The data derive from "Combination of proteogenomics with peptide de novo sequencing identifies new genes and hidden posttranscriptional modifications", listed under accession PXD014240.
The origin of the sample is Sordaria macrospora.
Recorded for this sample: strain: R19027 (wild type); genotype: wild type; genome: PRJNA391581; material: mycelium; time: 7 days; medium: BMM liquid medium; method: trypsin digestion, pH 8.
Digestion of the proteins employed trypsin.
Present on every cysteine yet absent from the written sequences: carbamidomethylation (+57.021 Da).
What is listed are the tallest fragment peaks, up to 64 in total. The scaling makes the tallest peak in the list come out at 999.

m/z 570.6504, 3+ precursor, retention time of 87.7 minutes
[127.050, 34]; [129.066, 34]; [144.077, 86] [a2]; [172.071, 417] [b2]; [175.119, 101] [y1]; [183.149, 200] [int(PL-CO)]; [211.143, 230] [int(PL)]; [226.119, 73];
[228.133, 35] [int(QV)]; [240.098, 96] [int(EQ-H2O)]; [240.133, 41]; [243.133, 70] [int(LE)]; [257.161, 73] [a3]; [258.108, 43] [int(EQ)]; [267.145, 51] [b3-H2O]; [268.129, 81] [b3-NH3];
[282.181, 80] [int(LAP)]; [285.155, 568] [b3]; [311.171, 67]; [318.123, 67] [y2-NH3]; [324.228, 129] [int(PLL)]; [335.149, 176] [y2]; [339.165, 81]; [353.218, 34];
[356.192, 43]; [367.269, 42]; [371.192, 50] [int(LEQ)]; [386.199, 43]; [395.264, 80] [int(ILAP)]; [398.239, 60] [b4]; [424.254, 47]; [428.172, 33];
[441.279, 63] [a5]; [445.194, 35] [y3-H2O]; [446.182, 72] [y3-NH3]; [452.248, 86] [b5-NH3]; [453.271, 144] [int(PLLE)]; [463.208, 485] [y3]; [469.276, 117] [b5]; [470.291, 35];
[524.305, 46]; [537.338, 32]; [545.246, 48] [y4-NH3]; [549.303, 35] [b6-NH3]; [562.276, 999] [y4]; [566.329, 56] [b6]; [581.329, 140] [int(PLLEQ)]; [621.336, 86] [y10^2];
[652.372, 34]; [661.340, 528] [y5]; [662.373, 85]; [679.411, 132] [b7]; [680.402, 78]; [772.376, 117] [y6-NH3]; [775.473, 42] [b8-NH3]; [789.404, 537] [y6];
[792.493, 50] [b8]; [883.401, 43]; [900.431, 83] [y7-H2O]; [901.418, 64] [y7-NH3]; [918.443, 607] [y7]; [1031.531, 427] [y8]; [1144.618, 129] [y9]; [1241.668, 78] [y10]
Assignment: NGILAPLLEQVVQCR (almost certain, 99%)
Calculated monoisotopic mass: 1708.9294 Da
Matched intensity: 89%
Cleavages seen: 13 of 14
Protein match: Vacuolar protein sorting-associated protein 35 (SMACR_01064, A0A8S8ZM29)